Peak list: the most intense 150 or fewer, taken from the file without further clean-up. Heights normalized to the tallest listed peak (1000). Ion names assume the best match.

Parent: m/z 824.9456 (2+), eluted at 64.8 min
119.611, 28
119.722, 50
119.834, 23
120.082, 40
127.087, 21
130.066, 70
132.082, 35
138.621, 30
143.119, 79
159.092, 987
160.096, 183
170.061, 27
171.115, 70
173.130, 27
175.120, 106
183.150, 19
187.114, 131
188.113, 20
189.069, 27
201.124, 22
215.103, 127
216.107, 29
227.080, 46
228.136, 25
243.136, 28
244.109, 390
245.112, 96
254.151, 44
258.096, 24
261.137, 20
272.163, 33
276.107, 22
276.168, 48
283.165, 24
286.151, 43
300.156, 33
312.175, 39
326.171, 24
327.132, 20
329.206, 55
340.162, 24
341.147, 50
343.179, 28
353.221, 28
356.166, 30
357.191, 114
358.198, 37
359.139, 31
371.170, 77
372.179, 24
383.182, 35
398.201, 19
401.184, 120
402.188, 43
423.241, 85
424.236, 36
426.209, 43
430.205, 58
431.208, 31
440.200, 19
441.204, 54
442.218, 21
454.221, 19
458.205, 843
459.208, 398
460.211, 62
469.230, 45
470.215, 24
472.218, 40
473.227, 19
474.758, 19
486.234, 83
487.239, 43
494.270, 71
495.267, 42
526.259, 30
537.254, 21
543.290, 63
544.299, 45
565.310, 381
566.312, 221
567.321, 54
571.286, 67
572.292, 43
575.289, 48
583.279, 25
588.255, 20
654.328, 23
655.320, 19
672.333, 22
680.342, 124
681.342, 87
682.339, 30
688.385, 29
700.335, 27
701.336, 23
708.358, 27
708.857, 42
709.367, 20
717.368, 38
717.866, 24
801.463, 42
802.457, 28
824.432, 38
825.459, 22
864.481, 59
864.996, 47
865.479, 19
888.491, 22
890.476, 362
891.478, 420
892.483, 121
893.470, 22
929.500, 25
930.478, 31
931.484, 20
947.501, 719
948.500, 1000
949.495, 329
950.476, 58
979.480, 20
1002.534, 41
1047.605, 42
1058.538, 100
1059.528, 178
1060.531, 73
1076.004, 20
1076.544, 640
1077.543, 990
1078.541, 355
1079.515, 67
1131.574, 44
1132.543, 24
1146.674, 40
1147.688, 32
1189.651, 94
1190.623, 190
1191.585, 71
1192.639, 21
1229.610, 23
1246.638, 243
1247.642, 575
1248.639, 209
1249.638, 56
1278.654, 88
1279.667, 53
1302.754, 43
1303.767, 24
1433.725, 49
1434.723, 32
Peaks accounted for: 175.120 y1; 575.289 y4; 688.385 y5; 801.463 y6; 888.491 y7; 1002.534 y8; 1131.574 y9; 1278.654 y10; 171.115 b2; 272.163 b3; 254.151 b3-H2O; 353.221 b4-H2O; 143.119 a2; 120.082 immonium F; 159.092 immonium W; 160.096 immonium W 13C; 1279.667 y10 13C
Sequence: GITVFENSIIWVDR (80%)
Neutral mass: 1647.877 Da

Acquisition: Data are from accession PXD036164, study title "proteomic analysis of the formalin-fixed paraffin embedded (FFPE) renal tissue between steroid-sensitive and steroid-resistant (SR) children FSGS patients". Source organism: Homo sapiens. Sample conditions: material: kidney biopsy, formalin-fixed paraffin-embedded; clinical group: focal segmental glomerulosclerosis (children). The enzyme used for digestion was trypsin. Fragmentation by HCD; spectra measured on Q Exactive HF.